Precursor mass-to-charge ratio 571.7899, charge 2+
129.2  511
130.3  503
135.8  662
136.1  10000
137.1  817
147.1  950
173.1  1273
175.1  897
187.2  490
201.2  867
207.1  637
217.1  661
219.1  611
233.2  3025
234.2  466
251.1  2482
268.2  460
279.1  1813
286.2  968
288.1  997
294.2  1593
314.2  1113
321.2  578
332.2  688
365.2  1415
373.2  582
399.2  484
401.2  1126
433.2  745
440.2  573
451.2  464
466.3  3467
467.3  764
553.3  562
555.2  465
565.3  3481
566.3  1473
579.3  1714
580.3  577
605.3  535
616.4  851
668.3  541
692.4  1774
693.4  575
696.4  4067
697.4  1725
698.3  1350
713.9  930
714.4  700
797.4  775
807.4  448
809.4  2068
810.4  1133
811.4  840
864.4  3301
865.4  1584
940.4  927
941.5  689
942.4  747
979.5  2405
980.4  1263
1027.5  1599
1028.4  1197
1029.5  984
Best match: YDGDLITAFK, very high, 99%
Modified residues: none; Chemical formula: C53H79N11O17; Error: -0.3 ppm; Explained intensity: 33%; Backbone bonds with an ion: 9 of 9; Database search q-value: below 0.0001; Species: Trichodesmium erythraeum
Ions assigned:
  147.1 y1+
  294.2 y2+
  365.2 y3+
  466.3 y4+
  579.3 y5+
  692.4 y6+
  807.4 y7+
  864.4 y8+
  979.5 y9+
  279.1 b2+
  451.2 b4+
  129.2 y1-H2O+
  433.2 b4-H2O+
  251.1 a2+
  467.3 y4+ iso1
  580.3 y5+ iso1
  693.4 y6+ iso1
  865.4 y8+ iso1
  980.4 y9+ iso1

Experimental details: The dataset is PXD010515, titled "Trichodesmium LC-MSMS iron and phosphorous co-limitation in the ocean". The analysed material came from Trichodesmium erythraeum IMS101. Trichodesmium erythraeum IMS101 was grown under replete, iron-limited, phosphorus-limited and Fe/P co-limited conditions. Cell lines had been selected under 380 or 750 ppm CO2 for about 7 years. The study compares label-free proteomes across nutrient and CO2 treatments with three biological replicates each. Digest: trypsin. The data come from Orbitrap Fusion. Fragments were measured at unit resolution, so match them within 0.5 m/z.